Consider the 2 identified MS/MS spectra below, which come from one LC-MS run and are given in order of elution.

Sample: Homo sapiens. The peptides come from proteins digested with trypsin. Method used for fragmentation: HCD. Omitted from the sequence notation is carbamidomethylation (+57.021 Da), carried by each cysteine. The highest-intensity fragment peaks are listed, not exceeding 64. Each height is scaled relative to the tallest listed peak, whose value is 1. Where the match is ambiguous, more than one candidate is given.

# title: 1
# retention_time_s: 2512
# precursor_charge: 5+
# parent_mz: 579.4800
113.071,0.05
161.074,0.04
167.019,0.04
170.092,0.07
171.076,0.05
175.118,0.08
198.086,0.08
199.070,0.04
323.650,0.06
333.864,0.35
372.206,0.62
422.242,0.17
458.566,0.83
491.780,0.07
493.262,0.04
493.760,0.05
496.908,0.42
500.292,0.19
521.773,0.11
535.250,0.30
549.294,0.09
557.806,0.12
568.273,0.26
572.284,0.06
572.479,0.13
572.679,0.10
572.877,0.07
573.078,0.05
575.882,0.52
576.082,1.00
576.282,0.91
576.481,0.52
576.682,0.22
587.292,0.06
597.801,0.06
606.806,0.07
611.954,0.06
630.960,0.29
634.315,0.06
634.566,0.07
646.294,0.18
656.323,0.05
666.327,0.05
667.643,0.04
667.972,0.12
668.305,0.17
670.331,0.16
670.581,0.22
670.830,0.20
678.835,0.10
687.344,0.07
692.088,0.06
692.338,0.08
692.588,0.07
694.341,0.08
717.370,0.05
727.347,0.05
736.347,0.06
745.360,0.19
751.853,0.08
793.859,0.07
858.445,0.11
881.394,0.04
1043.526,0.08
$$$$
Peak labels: 175.118 = y1, 422.242 = y8^2, 500.292 = y9^2, 333.864 = y9^3, 557.806 = y10^2, 372.206 = y10^3, 687.344 = y13^2, 458.566 = y13^3, 496.908 = y14^3, 535.250 = y15^3, 568.273 = y16^3, 611.954 = y17^3, 630.960 = y18^3, 491.780 = y9-NH3^2, 549.294 = y10-NH3^2, 606.806 = y11-NH3^2, 678.835 = y13-NH3^2, 736.347 = y14-NH3^2, 793.859 = y15-NH3^2, 198.086 = b2-H2O, 199.070 = b2-NH3, 646.294 = b6-NH3, 323.650 = b6-NH3^2, 745.360 = b7-NH3, 858.445 = b8-NH3, 493.262 = b9-H2O^2, 1043.526 = b10-NH3, 521.773 = b10-H2O^2, 587.292 = b11-H2O^2, 694.341 = b13-H2O^2, 751.853 = b14-H2O^2, 881.394 = b17-H2O^2, 575.882 = precursor-H2O^5, 576.082 = precursor-NH3^5, 493.760 = b9-H2O^2 iso1, 576.282 = precursor-NH3^5 iso1, 576.481 = precursor-NH3^5 iso2, 576.682 = precursor-NH3^5 iso3
Best candidate: QSGSFRVLQGMVDDGSDDRPAGTRSVR - 0.90
Modified residues: none
Molecular formula: C117H193N41O43S
Intensity explained: 80%
Species: Homo sapiens
Order taken from the database: Q1-Q9, G15-D17, P20-V26

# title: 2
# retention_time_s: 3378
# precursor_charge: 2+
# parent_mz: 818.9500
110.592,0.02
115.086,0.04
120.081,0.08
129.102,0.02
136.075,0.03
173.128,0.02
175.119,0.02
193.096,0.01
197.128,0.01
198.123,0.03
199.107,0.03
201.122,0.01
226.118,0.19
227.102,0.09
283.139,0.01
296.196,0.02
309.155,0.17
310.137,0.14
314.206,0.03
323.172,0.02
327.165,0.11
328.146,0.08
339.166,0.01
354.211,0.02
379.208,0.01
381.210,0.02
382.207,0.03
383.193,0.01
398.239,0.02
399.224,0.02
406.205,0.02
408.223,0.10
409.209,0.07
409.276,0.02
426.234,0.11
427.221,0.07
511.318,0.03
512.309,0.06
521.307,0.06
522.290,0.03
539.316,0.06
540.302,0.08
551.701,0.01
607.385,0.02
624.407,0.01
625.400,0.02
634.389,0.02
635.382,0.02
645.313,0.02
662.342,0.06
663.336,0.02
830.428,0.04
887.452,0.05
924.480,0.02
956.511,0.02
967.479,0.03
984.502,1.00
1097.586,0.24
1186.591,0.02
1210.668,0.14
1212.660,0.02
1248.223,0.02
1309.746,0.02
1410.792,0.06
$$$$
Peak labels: 175.119 = y1, 379.208 = y3, 662.342 = y5, 830.428 = y7, 887.452 = y8, 984.502 = y9, 1097.586 = y10, 1210.668 = y11, 1309.746 = y12, 1410.792 = y13, 226.118 = b2, 327.165 = b3, 426.234 = b4, 539.316 = b5, 645.313 = y5-NH3, 967.479 = y9-NH3, 309.155 = b3-H2O, 310.137 = b3-NH3, 408.223 = b4-H2O, 409.209 = b4-NH3, 521.307 = b5-H2O, 522.290 = b5-NH3, 634.389 = b6-H2O, 635.382 = b6-NH3, 198.123 = a2, 398.239 = a4, 173.128 = internal-TV-CO, 201.122 = internal-TV, 296.196 = internal-TVI-H2O, 314.206 = internal-TVI, 323.172 = internal-PGPA, 120.081 = immonium F
Best candidate: PQTVILPGPAPWGFR selected as M+1 - 0.90
Modified residues: none
Molecular formula: C79H118N20O18
Intensity explained: 77%
Species: Homo sapiens
Order taken from the database: P1-Q2, P9-A10, P11-W12, G13-F14